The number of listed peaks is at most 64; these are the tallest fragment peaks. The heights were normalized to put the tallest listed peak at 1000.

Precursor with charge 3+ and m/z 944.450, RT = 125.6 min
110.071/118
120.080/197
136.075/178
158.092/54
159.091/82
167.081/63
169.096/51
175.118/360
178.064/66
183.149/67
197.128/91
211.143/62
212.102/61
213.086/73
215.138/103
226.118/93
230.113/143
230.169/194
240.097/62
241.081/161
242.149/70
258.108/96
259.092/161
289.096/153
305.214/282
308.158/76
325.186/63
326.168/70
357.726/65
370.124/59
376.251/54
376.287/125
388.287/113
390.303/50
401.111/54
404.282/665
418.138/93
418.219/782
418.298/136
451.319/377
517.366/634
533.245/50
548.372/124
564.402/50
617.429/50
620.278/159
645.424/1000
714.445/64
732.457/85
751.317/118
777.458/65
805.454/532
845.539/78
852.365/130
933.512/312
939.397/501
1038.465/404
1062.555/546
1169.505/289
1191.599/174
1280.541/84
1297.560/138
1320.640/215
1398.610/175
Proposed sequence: [+304.2071]-VLQC[+57.0215]QEEELTQMVSTMSDGWR
Match confidence: almost certain
Chemical formula: C112[13C]7H192N30[15N]2O41S3
Calculated monoisotopic mass: 2830.3260 Da
Intensity explained: 77%
Source protein: Potassium channel tetramerisation domain containing 17 (Kctd17, E0CYQ0)
Residues: 139-159
Organism: Mus musculus
Neutral mass: 2830.328 Da
Stretches of unproven order: G19-W20
Ion assignments: [(158.092, "y1-17"), (159.091, "immonium W"), (175.118, "y1"), (197.128, "internal LT-18"), (212.102, "internal TQ-18"), (215.138, "internal LT"), (230.113, "internal TQ"), (240.097, "internal QE-18"), (241.081, "internal EE-18"), (242.149, "internal LQ"), (258.108, "internal QE"), (259.092, "internal EE"), (289.096, "internal QC[+57.0215]"), (305.214, "intact tag"), (376.287, "a1"), (404.282, "b1"), (418.138, "internal C[+57.0215]QE"), (418.219, "y3"), (517.366, "b2"), (533.245, "y4"), (617.429, "a3"), (620.278, "y5"), (645.424, "b3"), (751.317, "y6"), (777.458, "a4"), (805.454, "b4"), (852.365, "y7"), (933.512, "b5"), (939.397, "y8"), (1038.465, "y9"), (1062.555, "b6"), (1169.505, "y10"), (1191.599, "b7"), (1280.541, "y11-17"), (1297.560, "y11"), (1320.640, "b8"), (1398.610, "y12")]

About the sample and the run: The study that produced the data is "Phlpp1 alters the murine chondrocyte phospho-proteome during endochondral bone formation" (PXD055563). The sample was obtained from Mus musculus. Experimental condition: material: chondrocytes; extract: total protein (unenriched); fraction: 01. Protease used: trypsin. Which instrument? Orbitrap Fusion Lumos.